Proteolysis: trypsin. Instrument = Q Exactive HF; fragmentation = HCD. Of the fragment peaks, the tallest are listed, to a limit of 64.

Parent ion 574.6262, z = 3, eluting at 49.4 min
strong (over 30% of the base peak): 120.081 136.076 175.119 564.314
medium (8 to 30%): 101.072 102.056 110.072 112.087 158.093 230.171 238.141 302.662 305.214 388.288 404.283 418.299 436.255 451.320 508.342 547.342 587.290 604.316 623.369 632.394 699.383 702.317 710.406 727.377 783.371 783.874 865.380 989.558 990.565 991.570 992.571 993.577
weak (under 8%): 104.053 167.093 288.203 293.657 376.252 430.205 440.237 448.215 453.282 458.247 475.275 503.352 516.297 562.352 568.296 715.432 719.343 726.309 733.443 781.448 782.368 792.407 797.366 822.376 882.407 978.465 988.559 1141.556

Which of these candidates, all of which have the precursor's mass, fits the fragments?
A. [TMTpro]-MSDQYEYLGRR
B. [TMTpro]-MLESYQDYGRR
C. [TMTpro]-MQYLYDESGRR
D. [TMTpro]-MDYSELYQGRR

C, that is, [TMTpro]-MQYLYDESGRR. Ion matches (b and y): 2 for A, 2 for B, 10 for C and 3 for D.

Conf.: 0.99
Fragment annotation:
- 136.076: Imm-Y
- 175.119: y1
- 564.314: b2
- 436.255: b1
- 727.377: b3
- 305.214: cleaved tag
- 302.662: y5 2+
- 112.087: Imm-R-NH3
- 865.380: y7-NH3
- 101.072: Imm-Q
- 587.290: y5-NH3
- 604.316: y5
- 699.383: a3
- 702.317: y6-NH3
- 238.141: y4 2+
- 158.093: y1-NH3
- 102.056: Imm-E
- 458.247: y4-NH3
- 882.407: y7
- 978.465: y8-NH3
- 475.275: y4
- 293.657: y5-H2O 2+
- 430.205: internal-ESGR
- 719.343: y6
- 104.053: Imm-M